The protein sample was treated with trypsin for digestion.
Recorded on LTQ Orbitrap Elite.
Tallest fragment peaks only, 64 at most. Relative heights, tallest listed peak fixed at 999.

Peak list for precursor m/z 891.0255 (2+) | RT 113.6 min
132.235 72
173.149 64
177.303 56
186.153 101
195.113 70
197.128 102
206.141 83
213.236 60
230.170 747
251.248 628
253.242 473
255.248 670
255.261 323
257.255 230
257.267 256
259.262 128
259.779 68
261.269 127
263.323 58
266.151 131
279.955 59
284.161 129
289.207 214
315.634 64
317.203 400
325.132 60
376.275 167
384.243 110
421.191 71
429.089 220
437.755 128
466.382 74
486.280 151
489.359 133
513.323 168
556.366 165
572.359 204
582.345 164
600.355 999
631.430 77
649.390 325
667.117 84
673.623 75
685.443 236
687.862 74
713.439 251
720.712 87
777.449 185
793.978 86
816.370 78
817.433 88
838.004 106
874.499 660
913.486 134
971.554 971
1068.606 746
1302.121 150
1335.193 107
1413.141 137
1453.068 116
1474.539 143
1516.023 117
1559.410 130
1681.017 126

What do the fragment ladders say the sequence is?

The precursor has m/z 891.0255 and charge 2+, which gives a neutral mass of 1780.036 Da.

From a start of water plus a proton (19.018), the y ions read from the C-terminal end:
y1 376.275: +357.257 = K(+229.16)
y2 489.359: +113.084 = L/I
y3 649.390: +160.031 = C(+57.02)
y4 777.449: +128.059 = Q
y5 874.499: +97.050 = P
y6 971.554: +97.055 = P
y7 1068.606: +97.052 = P
Remainder from the last y ion to MH+: 712.44 = residues left unassigned

b ladder (N-terminus first), start = proton (1.007):
b1 317.203: +316.196 = S with the terminal +229.16
b3 513.323: +196.120 = perhaps P + V (order unknown)
b4 600.355: +87.032 = S
b5 713.439: +113.084 = L/I

Putting the steps together: [TMT6plex]-S(196.120 Da)SLPPPQC[Carbamidomethyl]LK[TMT6plex]. This is not a full sequence. I and L are not distinguished.

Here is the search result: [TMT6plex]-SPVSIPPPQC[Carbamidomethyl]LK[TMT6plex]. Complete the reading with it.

PV accounts for the 196.120 gap (calc. 196.121).
Peptide mass: 1780.032 Da (calculated).

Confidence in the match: secure
Matched peaks: y1 376.275, y2 489.359, y3 649.390, y4 777.449, y5 874.499, y6 971.554, y6^2 486.280, y7 1068.606, b1 317.203, b3 513.323, b4 600.355, b5 713.439, b4-H2O 582.345, a1 289.207, a4 572.359, a5 685.443, internal PP 195.113, internal PV 197.128, internal PVS-H2O 266.151, internal PVS 284.161, whole tag 230.170